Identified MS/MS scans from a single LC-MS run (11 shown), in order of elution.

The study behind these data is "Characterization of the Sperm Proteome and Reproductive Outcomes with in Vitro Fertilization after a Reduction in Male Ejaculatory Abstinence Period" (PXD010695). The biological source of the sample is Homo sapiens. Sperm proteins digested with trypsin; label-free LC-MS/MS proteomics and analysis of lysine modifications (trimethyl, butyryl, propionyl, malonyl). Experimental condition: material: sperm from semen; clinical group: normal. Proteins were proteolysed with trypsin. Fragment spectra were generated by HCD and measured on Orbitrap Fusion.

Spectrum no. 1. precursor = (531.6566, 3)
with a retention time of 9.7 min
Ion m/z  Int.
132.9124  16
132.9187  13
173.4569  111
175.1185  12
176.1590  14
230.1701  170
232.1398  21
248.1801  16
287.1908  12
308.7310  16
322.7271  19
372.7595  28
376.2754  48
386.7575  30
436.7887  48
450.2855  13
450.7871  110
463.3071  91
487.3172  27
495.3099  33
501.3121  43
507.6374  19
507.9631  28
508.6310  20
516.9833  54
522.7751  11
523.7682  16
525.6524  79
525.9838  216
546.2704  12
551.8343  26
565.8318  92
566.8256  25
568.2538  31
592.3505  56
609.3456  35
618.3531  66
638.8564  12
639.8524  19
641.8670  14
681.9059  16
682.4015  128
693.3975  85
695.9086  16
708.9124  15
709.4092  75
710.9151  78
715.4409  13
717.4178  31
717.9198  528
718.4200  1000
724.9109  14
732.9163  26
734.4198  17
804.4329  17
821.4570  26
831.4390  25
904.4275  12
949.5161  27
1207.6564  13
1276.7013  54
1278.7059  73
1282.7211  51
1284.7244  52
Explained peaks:
525.9838 p-17(3+)
230.1701 tag ion
450.7871 b4(2+)
565.8318 b6(2+)
463.3071 y2
693.3975 y4
525.6524 p-18(3+)
592.3505 y3
376.2754 y1
501.3121 b5(2+)
609.3456 b7(2+)
386.7575 b3(2+)
949.5161 y6
821.4570 y5
322.7271 b2(2+)
804.4329 y5-17
287.1908 b1
Rank 1: [+229.1629]-GK[+229.1629]QQTESK[+229.1629]
Certainty: 99%
Runners-up: none found

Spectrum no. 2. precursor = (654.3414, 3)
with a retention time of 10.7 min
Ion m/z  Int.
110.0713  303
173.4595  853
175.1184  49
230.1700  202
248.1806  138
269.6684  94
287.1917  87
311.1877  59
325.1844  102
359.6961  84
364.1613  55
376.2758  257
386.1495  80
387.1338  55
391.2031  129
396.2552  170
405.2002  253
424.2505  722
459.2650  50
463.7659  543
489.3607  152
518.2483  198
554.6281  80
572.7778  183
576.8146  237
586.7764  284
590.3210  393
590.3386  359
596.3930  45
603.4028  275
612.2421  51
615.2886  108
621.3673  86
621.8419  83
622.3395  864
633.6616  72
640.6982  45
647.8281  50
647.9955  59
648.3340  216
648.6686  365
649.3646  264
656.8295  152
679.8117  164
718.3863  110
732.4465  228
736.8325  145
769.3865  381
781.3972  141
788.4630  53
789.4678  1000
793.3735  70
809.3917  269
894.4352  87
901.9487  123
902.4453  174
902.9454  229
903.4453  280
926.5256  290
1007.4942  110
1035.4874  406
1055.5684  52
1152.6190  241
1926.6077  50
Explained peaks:
789.4678 y5
424.2505 b2
463.7659 y6(2+)
1035.4874 b7
769.3865 y11(2+)
648.6686 p-17(3+)
110.0713 immonium H
926.5256 y6
586.7764 b8(2+)
603.4028 y3
809.3917 b5
649.3646 b4
376.2758 y1
405.2002 b5(2+)
1152.6190 y8
576.8146 y8(2+)
732.4465 y4
648.3340 p-18(3+)
230.1700 tag ion
518.2483 b7(2+)
396.2552 a2
679.8117 b10(2+)
489.3607 y2
656.8295 y9(2+)
736.8325 b11(2+)
781.3972 a5
1007.4942 a7
615.2886 b9(2+)
325.1844 b4(2+)
287.1917 b1
621.3673 a4
386.1495 internal PQC[+57.0215]
793.3735 b12(2+)
387.1338 internal C[+57.0215]PE
364.1613 internal PEH
1055.5684 y7
612.2421 internal PQC[+57.0215]PE
647.8281 y9-18(2+)
Rank 1: [+229.1629]-GHPQC[+57.0215]PEHGENLK[+229.1629]
Certainty: 99%
Runners-up: none found

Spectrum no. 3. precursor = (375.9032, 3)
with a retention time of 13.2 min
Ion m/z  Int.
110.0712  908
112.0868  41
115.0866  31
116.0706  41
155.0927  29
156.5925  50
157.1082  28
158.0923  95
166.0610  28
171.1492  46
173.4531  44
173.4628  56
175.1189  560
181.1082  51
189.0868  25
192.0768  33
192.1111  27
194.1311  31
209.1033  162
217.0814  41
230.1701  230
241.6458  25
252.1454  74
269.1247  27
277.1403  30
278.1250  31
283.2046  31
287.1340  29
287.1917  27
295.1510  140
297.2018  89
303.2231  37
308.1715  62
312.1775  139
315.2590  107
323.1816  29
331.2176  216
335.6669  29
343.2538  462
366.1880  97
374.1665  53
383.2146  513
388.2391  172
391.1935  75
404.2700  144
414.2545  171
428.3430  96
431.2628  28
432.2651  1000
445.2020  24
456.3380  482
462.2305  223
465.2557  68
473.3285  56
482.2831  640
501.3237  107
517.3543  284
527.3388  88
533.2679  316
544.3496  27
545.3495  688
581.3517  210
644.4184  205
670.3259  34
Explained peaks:
432.2651 b2
110.0712 immonium H
545.3495 b3
482.2831 y4
175.1189 y1
383.2146 y3
517.3543 a3
230.1701 tag ion
331.2176 b1
581.3517 y5
644.4184 b4
414.2545 b2-18
209.1033 internal AH
404.2700 a2
295.1510 y2-17
312.1775 y2
366.1880 y3-17
158.0923 y1-17
527.3388 b3-18
465.2557 y4-17
308.1715 internal VAH
181.1082 internal AH-28
156.5925 y2(2+)
112.0868 immonium R-17
303.2231 a1
157.1082 y1-18
192.1111 y3(2+)
241.6458 y4(2+)
Rank 1: [+229.1629]-TTIVVAHR
Certainty: 99%
Runners-up: none found

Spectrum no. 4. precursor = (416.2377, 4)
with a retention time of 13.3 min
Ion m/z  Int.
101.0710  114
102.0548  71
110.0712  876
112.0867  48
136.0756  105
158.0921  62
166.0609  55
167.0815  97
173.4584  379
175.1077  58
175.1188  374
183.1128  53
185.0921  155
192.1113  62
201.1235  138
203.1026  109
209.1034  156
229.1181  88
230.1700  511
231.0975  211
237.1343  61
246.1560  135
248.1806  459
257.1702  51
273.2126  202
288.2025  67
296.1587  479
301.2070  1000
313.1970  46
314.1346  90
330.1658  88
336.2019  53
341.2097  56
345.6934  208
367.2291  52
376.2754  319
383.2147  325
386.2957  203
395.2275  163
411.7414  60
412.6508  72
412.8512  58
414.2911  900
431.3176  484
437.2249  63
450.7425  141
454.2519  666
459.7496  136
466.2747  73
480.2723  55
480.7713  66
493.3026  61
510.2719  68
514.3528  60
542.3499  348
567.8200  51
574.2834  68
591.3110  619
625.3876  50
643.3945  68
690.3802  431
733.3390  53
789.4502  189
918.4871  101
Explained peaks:
301.2070 b1
414.2911 b2
110.0712 immonium H
454.2519 y4
591.3110 y5
230.1700 tag ion
296.1587 y5(2+)
690.3802 y6
175.1188 y1
542.3499 b3
383.2147 y3
231.0975 internal TE
345.6934 y6(2+)
386.2957 a2
273.2126 a1
789.4502 y7
395.2275 y7(2+)
209.1034 internal HA
185.0921 internal TT-18
450.7425 y8-18(2+)
201.1235 internal EV-28
459.7496 y8(2+)
246.1560 y2
101.0710 immonium Q
203.1026 internal TT
918.4871 y8
330.1658 internal TEV
229.1181 internal EV
102.0548 immonium E
643.3945 b4
574.2834 y5-17
510.2719 y9(2+)
437.2249 y4-17
192.1113 y3(2+)
158.0921 y1-17
237.1343 internal VH
514.3528 a3
175.1077 internal TT-28
336.2019 internal VVH
625.3876 b4-18
112.0867 immonium R-17
Rank 1: [+229.1629]-ALQTTEVVHAHAR
Certainty: 99%
Runners-up: none found

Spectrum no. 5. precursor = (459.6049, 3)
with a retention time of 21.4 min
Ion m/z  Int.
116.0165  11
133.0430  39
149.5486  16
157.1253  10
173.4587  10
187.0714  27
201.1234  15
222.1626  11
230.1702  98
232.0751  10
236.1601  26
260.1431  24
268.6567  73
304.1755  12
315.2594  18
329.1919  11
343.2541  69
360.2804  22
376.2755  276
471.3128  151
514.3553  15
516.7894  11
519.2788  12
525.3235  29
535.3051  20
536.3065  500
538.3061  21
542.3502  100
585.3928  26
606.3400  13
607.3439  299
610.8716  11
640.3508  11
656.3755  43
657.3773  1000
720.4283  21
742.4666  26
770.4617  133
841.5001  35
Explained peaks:
657.3773 b4
536.3065 y2
607.3439 y3
376.2755 y1
471.3128 b2
770.4617 b5
542.3502 b3
230.1702 tag ion
268.6567 y2(2+)
343.2541 b1
133.0430 immonium C(cam)
841.5001 b6
525.3235 b3-17
187.0714 internal AD
742.4666 a5
260.1431 y2-17(2+)
720.4283 y4
315.2594 a1
514.3553 a3
519.2788 y2-17
304.1755 y3(2+)
640.3508 b4-17
232.0751 internal AC[+57.0215]
Rank 1: [+229.1629]-LQADIAC[+57.0215]K[+229.1629]
Certainty: 99%
Runners-up: none found

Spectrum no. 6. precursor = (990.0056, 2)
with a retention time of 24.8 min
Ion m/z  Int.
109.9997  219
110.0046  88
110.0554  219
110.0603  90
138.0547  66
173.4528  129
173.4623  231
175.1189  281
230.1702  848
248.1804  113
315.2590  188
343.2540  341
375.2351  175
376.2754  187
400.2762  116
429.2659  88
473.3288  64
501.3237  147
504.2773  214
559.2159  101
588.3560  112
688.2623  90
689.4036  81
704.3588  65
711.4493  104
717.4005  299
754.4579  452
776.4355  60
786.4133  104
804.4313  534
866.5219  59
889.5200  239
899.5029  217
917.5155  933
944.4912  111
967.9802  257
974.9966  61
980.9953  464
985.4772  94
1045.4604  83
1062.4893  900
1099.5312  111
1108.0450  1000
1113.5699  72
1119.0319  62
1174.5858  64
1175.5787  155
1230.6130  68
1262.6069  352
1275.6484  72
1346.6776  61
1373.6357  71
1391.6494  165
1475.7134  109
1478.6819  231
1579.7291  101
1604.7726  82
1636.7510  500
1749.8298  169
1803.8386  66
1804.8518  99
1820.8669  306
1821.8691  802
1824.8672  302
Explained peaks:
917.5155 b7
1062.4893 y9
230.1702 tag ion
804.4313 b6
1636.7510 y15
980.9953 p-18(2+)
1262.6069 y11
343.2540 b1
717.4005 b5
175.1189 y1
889.5200 a7
1478.6819 y13
899.5029 b7-18
504.2773 y4
315.2590 a1
375.2351 y3
1391.6494 y12
1175.5787 y10
501.3237 b3
400.2762 b2
588.3560 b4
786.4133 b6-18
1579.7291 y14
559.2159 internal PC[+57.0215]TAE
688.2623 internal PC[+57.0215]TAEE
1045.4604 y9-17
1604.7726 b13
689.4036 a5
1275.6484 b10
1373.6357 y12-18
704.3588 y6
473.3288 a3
1346.6776 b11
776.4355 a6
Rank 1: [+229.1629]-LGTSESLPC[+57.0215]TAEELSR
Certainty: 99%
Runners-up: none found

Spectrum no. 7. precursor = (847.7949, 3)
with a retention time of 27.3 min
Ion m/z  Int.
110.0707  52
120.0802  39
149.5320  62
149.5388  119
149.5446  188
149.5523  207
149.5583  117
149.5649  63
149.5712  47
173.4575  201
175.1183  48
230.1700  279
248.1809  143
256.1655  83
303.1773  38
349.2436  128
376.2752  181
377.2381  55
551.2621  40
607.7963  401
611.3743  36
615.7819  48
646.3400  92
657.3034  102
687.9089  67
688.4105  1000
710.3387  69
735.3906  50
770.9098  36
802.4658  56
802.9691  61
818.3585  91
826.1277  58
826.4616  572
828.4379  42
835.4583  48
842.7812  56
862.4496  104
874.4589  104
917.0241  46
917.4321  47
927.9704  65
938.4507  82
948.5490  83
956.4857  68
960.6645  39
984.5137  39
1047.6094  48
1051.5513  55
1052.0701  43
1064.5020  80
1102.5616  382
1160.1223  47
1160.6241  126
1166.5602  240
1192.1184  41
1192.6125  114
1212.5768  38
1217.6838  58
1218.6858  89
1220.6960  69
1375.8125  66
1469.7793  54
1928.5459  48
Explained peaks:
688.4105 y8(2+)
826.4616 p-64(3+)
1102.5616 b8-64
230.1700 tag ion
1166.5602 b8
376.2752 y1
349.2436 a1
646.3400 b4-64
938.4507 b6
710.3387 b4
1375.8125 y8
802.9691 y10(2+) iso1
802.4658 y10(2+)
377.2381 b1
960.6645 y4
120.0802 immonium F
611.3743 y6(2+)
Rank 1: [+229.1629]-FM[+15.9949]ADIDLDPGC[+57.0215]TLNK[+229.1629]K[+229.1629]
Certainty: 99%
Runners-up: none found

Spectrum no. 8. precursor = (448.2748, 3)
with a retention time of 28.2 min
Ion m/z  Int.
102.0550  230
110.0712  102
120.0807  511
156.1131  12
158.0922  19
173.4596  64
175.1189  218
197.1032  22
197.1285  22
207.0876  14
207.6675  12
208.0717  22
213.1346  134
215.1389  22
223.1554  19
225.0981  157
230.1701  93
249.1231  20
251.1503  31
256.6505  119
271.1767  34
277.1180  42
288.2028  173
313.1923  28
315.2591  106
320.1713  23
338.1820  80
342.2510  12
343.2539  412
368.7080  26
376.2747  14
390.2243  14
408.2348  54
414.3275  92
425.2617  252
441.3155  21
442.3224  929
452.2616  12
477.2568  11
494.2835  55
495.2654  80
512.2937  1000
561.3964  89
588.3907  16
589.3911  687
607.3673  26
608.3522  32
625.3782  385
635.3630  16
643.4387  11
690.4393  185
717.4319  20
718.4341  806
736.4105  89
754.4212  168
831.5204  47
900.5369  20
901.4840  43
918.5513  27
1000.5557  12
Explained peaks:
512.2937 y4
442.3224 b2
718.4341 b4
589.3911 b3
120.0807 immonium F
343.2539 b1
625.3782 y5
425.2617 y3
102.0550 immonium E
175.1189 y1
690.4393 a4
288.2028 y2
754.4212 y6
225.0981 internal SH
213.1346 y3(2+)
256.6505 y4(2+)
315.2591 a1
110.0712 immonium H
230.1701 tag ion
414.3275 a2
736.4105 y6-18
561.3964 a3
338.1820 internal ISH
495.2654 y4-17
494.2835 y4-18
408.2348 y3-17
831.5204 b5
901.4840 y7
277.1180 internal FE
271.1767 y2-17
608.3522 y5-17
251.1503 internal HL
313.1923 y5(2+)
918.5513 b6
607.3673 y5-18
368.7080 y6-18(2+)
320.1713 internal ISH-18
197.1032 internal SH-28
900.5369 b6-18
249.1231 internal FE-28
158.0922 y1-17
223.1554 internal HL-28
207.0876 internal SH-18
1000.5557 y8
Rank 1: [+229.1629]-LVFEISHLR
Certainty: 99%
Runners-up: none found

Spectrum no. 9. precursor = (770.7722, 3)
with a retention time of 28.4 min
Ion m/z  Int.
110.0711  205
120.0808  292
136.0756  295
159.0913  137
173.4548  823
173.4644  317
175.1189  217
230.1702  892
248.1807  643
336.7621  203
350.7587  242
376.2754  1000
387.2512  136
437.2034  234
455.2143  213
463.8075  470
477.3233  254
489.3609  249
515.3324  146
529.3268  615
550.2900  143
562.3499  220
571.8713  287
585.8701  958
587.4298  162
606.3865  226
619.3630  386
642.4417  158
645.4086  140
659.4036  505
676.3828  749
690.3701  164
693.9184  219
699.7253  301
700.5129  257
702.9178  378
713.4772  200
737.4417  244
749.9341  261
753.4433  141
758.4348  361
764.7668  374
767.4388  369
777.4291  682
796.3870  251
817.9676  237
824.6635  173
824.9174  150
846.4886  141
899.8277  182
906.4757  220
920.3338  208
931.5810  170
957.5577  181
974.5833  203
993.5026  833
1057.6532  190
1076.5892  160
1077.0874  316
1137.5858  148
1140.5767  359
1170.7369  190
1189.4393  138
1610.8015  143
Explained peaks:
376.2754 y1
585.8701 b6(2+)
230.1702 tag ion
993.5026 y8
676.3828 y5
777.4291 y6
529.3268 b5(2+)
659.4036 b7(2+)
463.8075 b4(2+)
619.3630 y4
702.9178 b8(2+)
764.7668 p-18(3+)
767.4388 b9(2+)
758.4348 b9-18(2+)
1140.5767 y9
120.0808 immonium F
700.5129 b2
350.7587 b2(2+)
817.9676 b10(2+)
906.4757 y7
693.9184 b8-18(2+)
1057.6532 b5
1170.7369 b6
587.4298 b1
1610.8015 y13
846.4886 b11(2+)
Rank 1: [+229.1629]-K[+229.1629]IPEMLFSETGGGEK[+229.1629]
Certainty: 99%
Runners-up: none found

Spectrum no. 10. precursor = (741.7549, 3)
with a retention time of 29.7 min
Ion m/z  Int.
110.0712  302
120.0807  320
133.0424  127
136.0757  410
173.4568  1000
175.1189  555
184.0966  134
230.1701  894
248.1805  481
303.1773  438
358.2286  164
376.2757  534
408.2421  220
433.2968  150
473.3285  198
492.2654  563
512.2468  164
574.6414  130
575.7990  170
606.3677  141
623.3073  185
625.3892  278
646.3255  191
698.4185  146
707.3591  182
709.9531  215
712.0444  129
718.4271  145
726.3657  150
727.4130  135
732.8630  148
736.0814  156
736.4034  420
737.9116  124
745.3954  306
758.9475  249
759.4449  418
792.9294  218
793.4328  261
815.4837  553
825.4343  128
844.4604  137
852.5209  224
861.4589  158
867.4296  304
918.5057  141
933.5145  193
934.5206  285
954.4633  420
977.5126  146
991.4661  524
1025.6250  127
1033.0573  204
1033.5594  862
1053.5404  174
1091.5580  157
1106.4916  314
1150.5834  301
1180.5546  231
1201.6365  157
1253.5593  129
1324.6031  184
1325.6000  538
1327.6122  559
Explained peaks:
230.1701 tag ion
175.1189 y1
759.4449 y10(2+) iso1
136.0757 immonium Y
120.0807 immonium F
110.0712 immonium H
793.4328 b9(2+) iso1
758.9475 y10(2+)
792.9294 b9(2+)
933.5145 y13(2+)
707.3591 b4
358.2286 b1
861.4589 b10(2+)
736.0814 p-17(3+)
727.4130 b8(2+)
Rank 1: [+229.1629]-QYADK[+229.1629]LEFMHILTR
Certainty: 90%
Runners-up: none found

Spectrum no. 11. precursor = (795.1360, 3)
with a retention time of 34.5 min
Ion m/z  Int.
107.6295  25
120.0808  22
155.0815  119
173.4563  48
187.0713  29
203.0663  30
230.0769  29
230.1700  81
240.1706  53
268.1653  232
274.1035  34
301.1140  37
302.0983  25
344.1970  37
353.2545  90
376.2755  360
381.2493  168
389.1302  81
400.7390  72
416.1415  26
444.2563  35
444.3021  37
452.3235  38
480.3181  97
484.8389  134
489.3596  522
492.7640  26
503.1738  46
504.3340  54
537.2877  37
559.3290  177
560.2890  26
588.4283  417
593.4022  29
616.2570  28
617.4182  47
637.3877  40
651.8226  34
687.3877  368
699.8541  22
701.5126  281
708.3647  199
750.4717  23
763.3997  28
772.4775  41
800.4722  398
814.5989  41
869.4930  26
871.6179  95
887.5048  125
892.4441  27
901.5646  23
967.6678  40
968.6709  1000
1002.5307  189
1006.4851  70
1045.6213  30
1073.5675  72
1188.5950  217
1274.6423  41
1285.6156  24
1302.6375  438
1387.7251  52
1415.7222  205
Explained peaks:
968.6709 y7
489.3596 y2
1302.6375 b10
588.4283 y3
800.4722 b5
687.3877 b4
376.2755 y1
701.5126 y4
268.1653 internal IPG
1188.5950 b9
1415.7222 b11
1002.5307 b7
559.3290 b3
381.2493 internal IPGL
484.8389 y7(2+)
887.5048 b6
155.0815 internal PG
480.3181 internal PGLLV
871.6179 y6
230.1700 tag ion
389.1302 internal SDAD
1073.5675 b8
1387.7251 a11
772.4775 a5
814.5989 y5
1274.6423 a10
301.1140 internal ADN
444.3021 b2
274.1035 internal SDA
203.0663 internal SD
593.4022 internal PGLLVL
230.0769 internal DN
187.0713 internal DA
416.1415 internal DADN
869.4930 b6-18
302.0983 internal DAD
1285.6156 b10-17
Rank 1: [+229.1629]-TLDQISDADNIPGLLVLK[+229.1629]
Certainty: 99%
Runners-up: none found
Looks chimeric with: [+229.1629]-M[+15.9949]WSIENIAFGSGGGLLQK[+229.1629]/3 at m/z 794.77, with y2 504.3340, y3 617.4182, b4 763.3997, b5 892.4441, y7 901.5646, b6 1006.4851, y9 1045.6213